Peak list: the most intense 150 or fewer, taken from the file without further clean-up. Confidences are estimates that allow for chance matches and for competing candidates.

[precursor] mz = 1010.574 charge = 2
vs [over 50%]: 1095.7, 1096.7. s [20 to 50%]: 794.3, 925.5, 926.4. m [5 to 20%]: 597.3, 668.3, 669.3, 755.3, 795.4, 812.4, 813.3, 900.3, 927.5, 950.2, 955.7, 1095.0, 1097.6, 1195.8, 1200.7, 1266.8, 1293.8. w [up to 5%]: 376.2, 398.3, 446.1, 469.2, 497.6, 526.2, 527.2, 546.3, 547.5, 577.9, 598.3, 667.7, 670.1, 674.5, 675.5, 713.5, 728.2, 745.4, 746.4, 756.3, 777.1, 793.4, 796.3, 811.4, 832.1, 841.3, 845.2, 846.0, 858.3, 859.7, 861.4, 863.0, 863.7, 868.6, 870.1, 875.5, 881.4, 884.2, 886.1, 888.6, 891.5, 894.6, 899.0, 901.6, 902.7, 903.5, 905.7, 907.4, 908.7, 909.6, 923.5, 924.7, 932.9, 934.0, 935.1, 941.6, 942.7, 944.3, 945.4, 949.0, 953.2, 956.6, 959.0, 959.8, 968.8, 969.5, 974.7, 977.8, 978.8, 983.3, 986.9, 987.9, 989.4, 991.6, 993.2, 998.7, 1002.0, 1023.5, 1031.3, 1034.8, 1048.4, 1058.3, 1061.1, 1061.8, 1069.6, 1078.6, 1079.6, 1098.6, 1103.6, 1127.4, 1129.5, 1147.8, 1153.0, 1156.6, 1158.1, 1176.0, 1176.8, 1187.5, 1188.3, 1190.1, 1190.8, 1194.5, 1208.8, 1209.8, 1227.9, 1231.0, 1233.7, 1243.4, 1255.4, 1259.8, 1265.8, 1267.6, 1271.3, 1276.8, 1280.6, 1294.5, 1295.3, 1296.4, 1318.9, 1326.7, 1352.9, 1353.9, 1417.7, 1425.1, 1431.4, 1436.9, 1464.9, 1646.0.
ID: [+42.0106]-AAAAAAGAASGLPGPVAQGLK[+229.1629] [0.99]
Elemental formula: C86[13C]4H151N24[15N]O27 | Calculated mass: 2019.1316 Da | Share of listed intensity explained: 34% | Bond coverage: 11 of 20 | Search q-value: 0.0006 | Order not fixed by the main ion series: A1-G7, P15-V16, A17-Q18, G19-L20
Fragment ions:
376.2 y(1)+ +K[+229.1629]
546.3 y(3)+ +GL
745.4 y(5)+ +AQ
941.6 y(7)+ +PV
998.7 y(8)+ +G
1095.7 y(9)+ +P
1265.8 y(11)+ +GL
526.2 b(7)+
597.3 b(8)+ +A
668.3 b(9)+ +A
755.3 b(10)+ +S
812.4 b(11)+ +G
925.5 b(12)+ +L
794.3 b(11)-H2O+
907.4 b(12)-H2O+
527.2 b(7)+ isotope
598.3 b(8)+ isotope
756.3 b(10)+ isotope
795.4 b(11)-H2O+ isotope

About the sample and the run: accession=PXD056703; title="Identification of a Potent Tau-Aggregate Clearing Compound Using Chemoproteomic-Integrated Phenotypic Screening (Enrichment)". This one is from Homo sapiens. Conditions of this sample: strain: SH-SY5Y; material: cell lysate; extract: streptavidin enrichment of probe-labelled proteins. The protease here was trypsin. The instrument was Orbitrap Fusion Lumos, and the fragmentation method was CID. Fragments were measured at unit resolution, so match them within 0.5 m/z.